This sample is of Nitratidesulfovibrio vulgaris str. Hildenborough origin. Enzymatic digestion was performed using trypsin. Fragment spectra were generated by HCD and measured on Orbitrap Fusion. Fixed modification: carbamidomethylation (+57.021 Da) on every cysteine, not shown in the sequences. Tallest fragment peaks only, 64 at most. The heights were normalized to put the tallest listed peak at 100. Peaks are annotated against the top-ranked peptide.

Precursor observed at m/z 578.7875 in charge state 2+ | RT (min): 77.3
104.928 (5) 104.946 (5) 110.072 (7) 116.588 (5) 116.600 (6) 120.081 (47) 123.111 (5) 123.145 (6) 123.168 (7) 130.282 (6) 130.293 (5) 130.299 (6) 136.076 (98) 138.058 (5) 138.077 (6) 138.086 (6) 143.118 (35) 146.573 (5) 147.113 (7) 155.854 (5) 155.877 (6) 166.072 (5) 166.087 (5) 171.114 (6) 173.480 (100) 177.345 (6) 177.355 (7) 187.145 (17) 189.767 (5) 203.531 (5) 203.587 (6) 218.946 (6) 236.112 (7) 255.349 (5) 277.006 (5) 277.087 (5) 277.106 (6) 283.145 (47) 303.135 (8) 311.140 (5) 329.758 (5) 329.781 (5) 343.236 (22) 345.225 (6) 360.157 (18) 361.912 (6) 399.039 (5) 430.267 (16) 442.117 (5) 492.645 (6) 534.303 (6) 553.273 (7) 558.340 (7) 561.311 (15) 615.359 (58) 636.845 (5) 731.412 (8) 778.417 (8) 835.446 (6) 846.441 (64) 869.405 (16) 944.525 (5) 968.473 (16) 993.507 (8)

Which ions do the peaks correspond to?
120.08  F immonium
136.08  Y immonium
147.11  y1
283.15  a2
311.14  b2
343.24  y3
430.27  y4
561.31  y5
731.41  y7
846.44  y8
993.51  y9

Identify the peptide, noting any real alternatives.
  YFDGIMSPVK (very high, 99%)

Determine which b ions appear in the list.
b2.

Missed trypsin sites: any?
Zero.

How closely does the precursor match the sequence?
The calculated m/z comes out at 578.7890, for an error of -2.6 ppm.

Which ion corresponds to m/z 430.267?
Identity of m/z 430.267: y4 - the last 4 residues (SPVK), charge 1+.